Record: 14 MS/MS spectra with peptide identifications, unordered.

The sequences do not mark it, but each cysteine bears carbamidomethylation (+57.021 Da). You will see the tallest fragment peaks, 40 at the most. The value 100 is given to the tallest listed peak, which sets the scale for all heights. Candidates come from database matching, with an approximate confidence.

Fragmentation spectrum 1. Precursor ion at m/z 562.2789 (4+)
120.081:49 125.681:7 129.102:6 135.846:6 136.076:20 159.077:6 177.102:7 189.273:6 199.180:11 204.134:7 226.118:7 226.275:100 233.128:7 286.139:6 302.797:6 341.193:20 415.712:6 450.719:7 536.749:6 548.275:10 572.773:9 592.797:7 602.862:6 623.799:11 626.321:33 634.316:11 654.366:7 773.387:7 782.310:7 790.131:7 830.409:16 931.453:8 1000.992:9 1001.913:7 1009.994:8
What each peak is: imm(F) 120.081, y6 626.321, y3 341.193, imm(Y) 136.076, y8 830.409, y20-NH3 2+ 1000.992, y9 931.453, y2 204.134, b7 773.387, int. GEV 286.139, b10 2+ 536.749, y8 2+ 415.712, y1-H2O 129.102
Hits:
#1 MPYAGRPPMAATATGFGEVHGK [90%]
Formula: C99H152N28O28S2
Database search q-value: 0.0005

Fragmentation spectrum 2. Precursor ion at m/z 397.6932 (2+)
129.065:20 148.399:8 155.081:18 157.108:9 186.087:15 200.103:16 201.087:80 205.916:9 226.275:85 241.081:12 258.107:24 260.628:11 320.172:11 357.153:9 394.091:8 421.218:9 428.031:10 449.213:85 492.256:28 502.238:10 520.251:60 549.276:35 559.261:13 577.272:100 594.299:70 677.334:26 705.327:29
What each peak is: b5 577.272, b3 449.213, y2-NH3 201.087, b4 520.251, a5 549.276, b6 705.327, a4 492.256, a6 677.334, y3-NH3 258.107, int. AG 129.065, y2-H2O 200.103, int. GQ 186.087, b5-H2O 559.261, b4 2+ 260.628, b2 320.172, b4-H2O 502.238, a3 421.218
Hits:
#1 RYEAGQA [98%]
Formula: C33H51N11O12
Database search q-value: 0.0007

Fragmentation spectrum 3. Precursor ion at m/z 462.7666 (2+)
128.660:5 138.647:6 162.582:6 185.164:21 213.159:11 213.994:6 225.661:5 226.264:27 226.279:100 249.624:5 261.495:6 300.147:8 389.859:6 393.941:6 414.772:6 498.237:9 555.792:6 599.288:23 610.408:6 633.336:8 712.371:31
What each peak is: y6 712.371, y5 599.288, a2 185.164, b2 213.159, y4 498.237, y5 2+ 300.147, y4 2+ 249.624
Hits:
#1 VLLTHGER [90%]
Formula: C40H69N13O12
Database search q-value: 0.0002

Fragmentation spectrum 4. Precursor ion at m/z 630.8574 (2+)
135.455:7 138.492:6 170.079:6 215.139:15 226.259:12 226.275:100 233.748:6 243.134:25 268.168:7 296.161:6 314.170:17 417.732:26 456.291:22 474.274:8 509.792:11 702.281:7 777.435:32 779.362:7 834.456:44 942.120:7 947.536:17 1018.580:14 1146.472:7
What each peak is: y8 834.456, y7 777.435, y8 2+ 417.732, b2 243.134, y4 456.291, y9 947.536, b3 314.170, a2 215.139, y10 1018.580, y10 2+ 509.792, y9 2+ 474.274, b3-H2O 296.161
Hits:
#1 ELALGPSHPAIR [90%]
Formula: C56H93N17O16
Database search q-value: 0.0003

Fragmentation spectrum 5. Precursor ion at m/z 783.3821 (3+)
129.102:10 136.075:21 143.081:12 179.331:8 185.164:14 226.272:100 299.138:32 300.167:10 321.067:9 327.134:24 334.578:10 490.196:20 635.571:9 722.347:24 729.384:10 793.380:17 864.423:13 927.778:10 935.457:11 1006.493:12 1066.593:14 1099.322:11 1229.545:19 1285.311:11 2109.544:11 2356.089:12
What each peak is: a2 299.138, b2 327.134, y8 722.347, imm(Y) 136.075, b3 490.196, b11 1229.545, y9 793.380, y10 864.423, y12 1006.493, int. AA 143.081, y11 935.457, y1-H2O 129.102, y9-CH4SO 729.384
Hits:
#1 YYYLPNASDAAIAAAASGAM[+15.9949]AAAK [90%]
Formula: C104H158N26O34S
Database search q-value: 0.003

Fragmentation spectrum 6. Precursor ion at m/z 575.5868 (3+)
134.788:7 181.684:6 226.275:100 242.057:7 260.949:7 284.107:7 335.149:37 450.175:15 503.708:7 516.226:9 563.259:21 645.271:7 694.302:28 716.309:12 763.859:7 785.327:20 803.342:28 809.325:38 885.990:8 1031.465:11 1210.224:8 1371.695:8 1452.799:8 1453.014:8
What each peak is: y6 809.325, y2 335.149, b7 803.342, y5 694.302, y4 563.259, b7-H2O 785.327, y3 450.175, b6 716.309, b4 516.226, b5 645.271
Hits:
#1 KEEEEASIDMLDCR [99%]
Formula: C68H113N19O29S2
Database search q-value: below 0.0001

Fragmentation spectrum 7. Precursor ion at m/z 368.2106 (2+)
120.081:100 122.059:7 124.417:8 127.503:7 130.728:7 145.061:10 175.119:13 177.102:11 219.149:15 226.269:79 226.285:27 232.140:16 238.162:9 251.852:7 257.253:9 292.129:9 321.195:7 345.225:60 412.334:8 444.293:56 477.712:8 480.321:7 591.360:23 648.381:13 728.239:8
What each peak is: imm(F) 120.081, y3 345.225, y4 444.293, y5 591.360, y2 232.140, y6 648.381, y1 175.119, b2 145.061, b3 292.129
Hits:
#1 SGFVLGR [99%]
Formula: C33H54N10O9
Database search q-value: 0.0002

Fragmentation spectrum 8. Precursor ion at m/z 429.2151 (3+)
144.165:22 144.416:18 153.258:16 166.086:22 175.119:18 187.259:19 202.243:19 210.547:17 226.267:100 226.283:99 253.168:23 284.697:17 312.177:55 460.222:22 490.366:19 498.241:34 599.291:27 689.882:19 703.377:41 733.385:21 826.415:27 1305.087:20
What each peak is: y2 312.177, y4 498.241, y7 826.415, y5 599.291, b4 460.222, y1 175.119
Hits:
#1 VM[+15.9949]NVNLTADHR [99%]
Formula: C52H88N18O18S
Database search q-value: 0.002

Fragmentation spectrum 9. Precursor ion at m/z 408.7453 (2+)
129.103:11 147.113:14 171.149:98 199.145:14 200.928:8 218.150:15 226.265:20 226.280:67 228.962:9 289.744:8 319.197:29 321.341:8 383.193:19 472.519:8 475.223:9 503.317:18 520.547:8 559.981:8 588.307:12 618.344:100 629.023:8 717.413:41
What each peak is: y6 618.344, a2 171.149, y7 717.413, y3 319.197, y5 503.317, y2 218.150, y1 147.113, b2 199.145, y1-H2O 129.103
Hits:
#1 VVDALTAK [99%]
Formula: C36H65N9O12
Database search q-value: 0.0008

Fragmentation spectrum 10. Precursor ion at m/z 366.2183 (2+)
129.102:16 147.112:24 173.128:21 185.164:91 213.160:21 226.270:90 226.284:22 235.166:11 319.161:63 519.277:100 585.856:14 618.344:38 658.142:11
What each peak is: y5 519.277, a2 185.164, y3 319.161, y6 618.344, y1 147.112, b2 213.160, y1-H2O 129.102
Hits:
#1 LVSIGDK [95%]
Formula: C32H58N8O11
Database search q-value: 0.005

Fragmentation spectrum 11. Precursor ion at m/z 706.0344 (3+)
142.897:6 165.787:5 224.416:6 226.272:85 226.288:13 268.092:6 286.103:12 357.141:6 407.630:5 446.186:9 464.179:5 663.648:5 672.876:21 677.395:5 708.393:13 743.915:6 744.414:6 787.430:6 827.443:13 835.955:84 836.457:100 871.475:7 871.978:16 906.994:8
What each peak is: y17 2+ M+1 836.457, y17 2+ 835.955, y13 2+ 672.876, y17-NH3 2+ 827.443, y14 2+ 708.393, b3-H2O 286.103, b5 446.186, y19 2+ 906.994, y18 2+ 871.475, y15 2+ M+1 744.414, y15 2+ 743.915, b4-H2O 357.141, y16 2+ 787.430
Hits:
#1 DSTAAPSAAPSSAPHVAGRPLR [90%]
Formula: C89H146N30O30
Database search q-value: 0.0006

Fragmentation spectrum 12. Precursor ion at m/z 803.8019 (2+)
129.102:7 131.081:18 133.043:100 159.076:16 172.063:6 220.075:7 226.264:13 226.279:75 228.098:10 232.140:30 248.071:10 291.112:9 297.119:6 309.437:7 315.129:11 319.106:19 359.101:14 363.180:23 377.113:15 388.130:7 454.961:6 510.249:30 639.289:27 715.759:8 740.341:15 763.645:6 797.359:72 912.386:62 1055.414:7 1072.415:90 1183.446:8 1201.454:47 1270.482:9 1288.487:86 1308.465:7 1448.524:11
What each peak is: imm(C(cam)) 133.043, y9 1072.415, y11 1288.487, y7 797.359, y8 912.386, y10 1201.454, y4 510.249, y2 232.140, y5 639.289, y3 363.180, b3 319.106, a2 131.081, b2 159.076, y6 740.341, int. CSE 377.113, int. CSE-H2O 359.101, y12 1448.524, int. CS 248.071, y11-H2O 1270.482, a3 291.112, y10-H2O 1183.446, y12-H2O 2+ 715.759, b4-H2O 388.130, int. CS-CO 220.075
Hits:
#1 SACSECDGTEFMGR [99%]
Formula: C61H95N19O26S3
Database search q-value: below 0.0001

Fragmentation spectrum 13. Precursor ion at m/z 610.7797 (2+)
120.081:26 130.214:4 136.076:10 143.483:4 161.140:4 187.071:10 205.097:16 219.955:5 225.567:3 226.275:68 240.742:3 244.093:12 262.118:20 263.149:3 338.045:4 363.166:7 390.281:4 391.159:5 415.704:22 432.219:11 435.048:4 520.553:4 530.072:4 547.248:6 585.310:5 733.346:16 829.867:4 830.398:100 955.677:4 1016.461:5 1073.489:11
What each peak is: y8 830.398, imm(F) 120.081, y8 2+ 415.704, b3 262.118, y7 733.346, b2 205.097, int. GGE 244.093, y11 1073.489, y4 432.219, int. GE 187.071, a4 363.166, y5 547.248, y10 1016.461, b4 391.159
Hits:
#1 FGGEPSVDEAGR [99%]
Formula: C51H77N15O20
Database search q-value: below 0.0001

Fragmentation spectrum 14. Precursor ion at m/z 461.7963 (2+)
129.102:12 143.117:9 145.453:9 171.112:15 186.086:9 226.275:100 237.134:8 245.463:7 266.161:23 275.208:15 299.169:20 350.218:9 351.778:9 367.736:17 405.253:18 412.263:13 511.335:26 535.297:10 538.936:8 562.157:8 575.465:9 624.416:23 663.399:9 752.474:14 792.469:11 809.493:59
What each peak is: y7 809.493, y4 511.335, y5 624.416, int. HK 266.161, b3 299.169, y7 2+ 405.253, b2 171.112, y2 275.208, y6 752.474, y1-H2O 129.102, y7-NH3 792.469, int. GQ 186.086, int. IVH 350.218, a2 143.117, int. VH 237.134
Hits:
#1 LGQIVHKK [99%]
Formula: C42H75N13O10
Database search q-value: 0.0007

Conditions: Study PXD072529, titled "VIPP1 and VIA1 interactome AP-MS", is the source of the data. The study covers Synechocystis sp. PCC 6803 and Chlamydomonas reinhardtii. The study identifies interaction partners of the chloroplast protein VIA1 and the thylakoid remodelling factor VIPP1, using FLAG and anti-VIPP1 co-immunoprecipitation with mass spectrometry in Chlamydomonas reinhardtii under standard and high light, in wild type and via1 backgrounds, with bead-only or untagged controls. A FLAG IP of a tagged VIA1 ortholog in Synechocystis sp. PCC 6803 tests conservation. Sample conditions: extract: co-immunoprecipitation eluate, in-gel trypsin digest. The proteins had been digested by trypsin. Ions fragmented via HCD.